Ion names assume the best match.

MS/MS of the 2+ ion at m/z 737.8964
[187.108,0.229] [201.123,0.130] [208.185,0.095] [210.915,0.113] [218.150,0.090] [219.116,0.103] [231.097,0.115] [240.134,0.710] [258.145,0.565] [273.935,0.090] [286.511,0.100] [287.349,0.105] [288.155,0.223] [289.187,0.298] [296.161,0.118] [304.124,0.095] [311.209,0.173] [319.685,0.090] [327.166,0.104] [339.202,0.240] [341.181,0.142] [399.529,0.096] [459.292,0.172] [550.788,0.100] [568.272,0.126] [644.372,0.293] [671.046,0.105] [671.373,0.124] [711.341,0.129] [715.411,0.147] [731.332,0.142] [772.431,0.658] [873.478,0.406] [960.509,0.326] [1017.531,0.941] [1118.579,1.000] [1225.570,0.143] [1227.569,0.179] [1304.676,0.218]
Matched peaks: y2 = 218.150, y3 = 289.187, y5 = 459.292, y7 = 644.372, y8 = 715.411, y9 = 772.431, y10 = 873.478, y11 = 960.509, y12 = 1017.531, y13 = 1118.579, y15 = 1304.676, b3 = 258.145, y2-NH3 = 201.123, y13-H2O++ = 550.788, b3-H2O = 240.134, b4-H2O = 339.202, internal-VS = 187.108, internal-SVT = 288.155
ID: AVSVTGSTGAGQAVAAK (confidence 99%)
Elemental formula: C61H107N19O23
Theoretical neutral mass: 1473.7787 Da
Matched intensity: 73%
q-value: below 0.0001
Protein match: Aldehyde dehydrogenase family protein (CT1573, Q8KC53)
Neutral mass: 1473.778 Da

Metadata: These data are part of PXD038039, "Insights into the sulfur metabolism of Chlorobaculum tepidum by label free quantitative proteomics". Sampled organism(s): Chlorobaculum tepidum TLS. The proteins underwent trypsin digestion. Fragmentation method: HCD.